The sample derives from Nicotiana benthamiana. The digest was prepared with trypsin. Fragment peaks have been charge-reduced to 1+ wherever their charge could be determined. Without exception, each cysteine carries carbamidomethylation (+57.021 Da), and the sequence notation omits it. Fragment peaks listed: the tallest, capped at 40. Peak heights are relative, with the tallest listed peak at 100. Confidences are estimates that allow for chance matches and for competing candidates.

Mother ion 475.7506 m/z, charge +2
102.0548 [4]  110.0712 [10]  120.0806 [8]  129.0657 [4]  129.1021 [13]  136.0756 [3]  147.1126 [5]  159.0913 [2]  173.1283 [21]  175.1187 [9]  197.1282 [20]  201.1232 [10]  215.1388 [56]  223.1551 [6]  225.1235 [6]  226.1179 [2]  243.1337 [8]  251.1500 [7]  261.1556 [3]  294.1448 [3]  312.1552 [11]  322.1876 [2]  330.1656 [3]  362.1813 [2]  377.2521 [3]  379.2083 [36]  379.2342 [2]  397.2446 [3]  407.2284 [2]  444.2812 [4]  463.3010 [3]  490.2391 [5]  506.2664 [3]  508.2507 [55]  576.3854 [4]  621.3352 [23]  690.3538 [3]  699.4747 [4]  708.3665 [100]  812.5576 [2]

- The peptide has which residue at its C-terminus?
  R, that is, arginine.

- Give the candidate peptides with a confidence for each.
  EISLEGFR
P(correct): 99%

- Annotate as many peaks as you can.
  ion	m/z
y(1)	175.1187
y(2)	322.1876
y(3)	379.2083
y(4)	508.2507
y(5)	621.3352
y(6)	708.3665
b(2)	243.1337
b(3)	330.1656
y(3)-NH3	362.1813
y(4)-H2O	490.2391
y(6)-H2O	690.3538
b(2)-H2O	225.1235
b(3)-H2O	312.1552
a(1)	102.0548
a(2)	215.1388
IS-CO internal	173.1283
IS internal	201.1232
immonium F	120.0806

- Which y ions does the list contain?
  y1, y2, y3, y4, y5 and y6.

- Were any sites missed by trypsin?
  Zero.

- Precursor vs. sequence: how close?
  With a calculated m/z of 475.7507, the error comes to -0.3 ppm.